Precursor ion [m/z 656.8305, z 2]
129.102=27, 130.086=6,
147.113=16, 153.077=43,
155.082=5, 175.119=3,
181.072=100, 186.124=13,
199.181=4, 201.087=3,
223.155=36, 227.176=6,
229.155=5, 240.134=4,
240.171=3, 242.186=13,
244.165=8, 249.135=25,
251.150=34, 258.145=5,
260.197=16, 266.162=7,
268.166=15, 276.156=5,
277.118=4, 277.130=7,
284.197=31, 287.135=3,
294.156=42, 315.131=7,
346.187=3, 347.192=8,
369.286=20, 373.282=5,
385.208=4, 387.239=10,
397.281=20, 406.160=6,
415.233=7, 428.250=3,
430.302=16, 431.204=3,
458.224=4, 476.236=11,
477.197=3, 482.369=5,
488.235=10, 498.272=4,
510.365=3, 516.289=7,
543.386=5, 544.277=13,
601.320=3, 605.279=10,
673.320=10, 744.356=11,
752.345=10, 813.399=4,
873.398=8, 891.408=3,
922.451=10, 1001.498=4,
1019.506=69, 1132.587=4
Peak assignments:
147.113  y1 +K
276.156  y2 +E
347.192  y3 +A
476.236  y4 +E
605.279  y5 +E
752.345  y6 +F
922.451  y8 +GL
1019.506  y9 +P
1132.587  y10 +L
181.072  b1 +(+43.01)-H
294.156  b2 +L
129.102  y1-H2O
130.086  y1-NH3
258.145  y2-H2O
458.224  y4-H2O
1001.498  y9-H2O
153.077  a1
266.162  a2
155.082  PG internal
201.087  EA internal
268.166  LPG internal
277.118  FE internal
406.160  FEE internal
415.233  PGLF internal
477.197  FEEA internal
544.277  PGLFE internal
673.320  PGLFEE internal
Ranked matches:
1) (+43.01)-HLPGLFEEAEK 99%
Mods: carbamylation on the N-terminus; Calculated monoisotopic mass: 1311.6459 Da; Share of listed intensity explained: 55%; Order not fixed by the main ion series: G4-L5

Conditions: Derived from Homo sapiens. Recorded for this sample: clinical group: histologically normal; time: adult; material: monocytes; extract: basic reversed-phase peptide fractionation; method: basic reversed-phase fractionation, LTQ Orbitrap Elite; fraction: 08. MS2 fragmentation method: HCD.